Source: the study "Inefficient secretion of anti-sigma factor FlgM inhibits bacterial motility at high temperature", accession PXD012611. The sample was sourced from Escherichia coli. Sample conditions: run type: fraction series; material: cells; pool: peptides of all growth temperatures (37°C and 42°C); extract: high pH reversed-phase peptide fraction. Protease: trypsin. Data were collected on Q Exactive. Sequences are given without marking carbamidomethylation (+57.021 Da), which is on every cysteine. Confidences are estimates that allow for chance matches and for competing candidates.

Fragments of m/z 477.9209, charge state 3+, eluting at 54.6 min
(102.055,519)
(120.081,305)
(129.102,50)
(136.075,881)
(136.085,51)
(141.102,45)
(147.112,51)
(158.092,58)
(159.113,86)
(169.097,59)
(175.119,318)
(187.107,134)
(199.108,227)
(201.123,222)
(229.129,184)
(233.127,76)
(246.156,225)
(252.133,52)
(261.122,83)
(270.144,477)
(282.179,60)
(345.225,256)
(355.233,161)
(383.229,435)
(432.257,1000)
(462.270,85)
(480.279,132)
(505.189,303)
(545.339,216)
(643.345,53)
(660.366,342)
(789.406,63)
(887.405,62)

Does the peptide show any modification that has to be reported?
None.

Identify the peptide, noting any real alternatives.
TPAIPYEDLSVAR
ID confidence: very strong, 99%

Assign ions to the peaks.
102.055: imm E
136.075: imm Y
141.102: int. PA-CO
158.092: y1-NH3
159.113: int. SV-CO
169.097: int. PA
175.119: y1
187.107: int. SV
199.108: b2
201.123: int. LS
229.129: y2-NH3
233.127: int. PY-CO
246.156: y2
252.133: b3-H2O
261.122: int. PY
270.144: b3
282.179: int. PAI
345.225: y3
355.233: a4
383.229: b4
432.257: y4
462.270: b5-H2O
480.279: b5
505.189: int. PYED
545.339: y5
643.345: b6
660.366: y6
789.406: y7

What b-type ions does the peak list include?
b2, b3, b4, b5 and b6.

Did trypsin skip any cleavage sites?
No, none.

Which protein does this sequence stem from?
D-amino acid dehydrogenase (dadA, P0A6J7), residues 402 to 414.